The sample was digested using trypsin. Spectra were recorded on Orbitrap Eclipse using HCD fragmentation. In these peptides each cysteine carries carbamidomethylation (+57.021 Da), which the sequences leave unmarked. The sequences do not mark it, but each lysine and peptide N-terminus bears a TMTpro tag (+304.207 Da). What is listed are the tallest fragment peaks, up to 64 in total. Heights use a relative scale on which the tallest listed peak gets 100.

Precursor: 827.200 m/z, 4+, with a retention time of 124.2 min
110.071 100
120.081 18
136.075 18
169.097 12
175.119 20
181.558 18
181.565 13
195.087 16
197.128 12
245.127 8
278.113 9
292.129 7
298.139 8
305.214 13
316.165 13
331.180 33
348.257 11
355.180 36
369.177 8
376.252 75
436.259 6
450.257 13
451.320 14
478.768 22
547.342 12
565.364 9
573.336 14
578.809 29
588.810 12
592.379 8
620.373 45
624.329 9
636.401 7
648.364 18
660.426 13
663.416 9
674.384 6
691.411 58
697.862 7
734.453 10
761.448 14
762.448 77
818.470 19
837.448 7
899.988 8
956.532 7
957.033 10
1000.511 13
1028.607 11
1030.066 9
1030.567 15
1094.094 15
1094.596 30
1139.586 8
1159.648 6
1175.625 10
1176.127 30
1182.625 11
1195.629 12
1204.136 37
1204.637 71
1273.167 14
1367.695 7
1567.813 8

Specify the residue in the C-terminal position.
Arginine, symbol R.

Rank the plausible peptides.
{"APFAAHGYGAFLTLSILDRYYTPTISR": "99%"}

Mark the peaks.
110.071 immonium H, 120.081 immonium F, 136.075 immonium Y, 175.119 y1, 195.087 int. HG, 245.127 y2-NH3, 278.113 int. GYG, 292.129 int. YGA, 305.214 tag ion, 316.165 int. PFA, 348.257 a1, 376.252 b1, 450.257 b6(2+), 478.768 b7(2+), 573.336 y5, 578.809 y9(2+), 588.810 b9(2+), 592.379 a3, 620.373 b3, 624.329 b10(2+), 663.416 a4, 674.384 y6, 691.411 b4, 697.862 b11(2+), 734.453 a5, 762.448 b5, 837.448 y7, 899.988 y15(2+), 956.532 b7, 1000.511 y8, 1030.066 y17(2+), 1030.567 y17(2+) 13C, 1094.094 y19(2+), 1094.596 y19(2+) 13C, 1139.586 y9-NH3, 1175.625 y20(2+), 1195.629 y21-NH3(2+), 1204.136 y21(2+), 1204.637 y21(2+) 13C, 1367.695 y11-NH3, 1567.813 y13-NH3

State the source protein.
Proteasome subunit beta type-2 (PSMB2, P49721), residues 127 to 153.

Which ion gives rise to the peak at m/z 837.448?
The signal at m/z 837.448 is annotated y7: the last 7 residues (YTPTISR), charge 1+.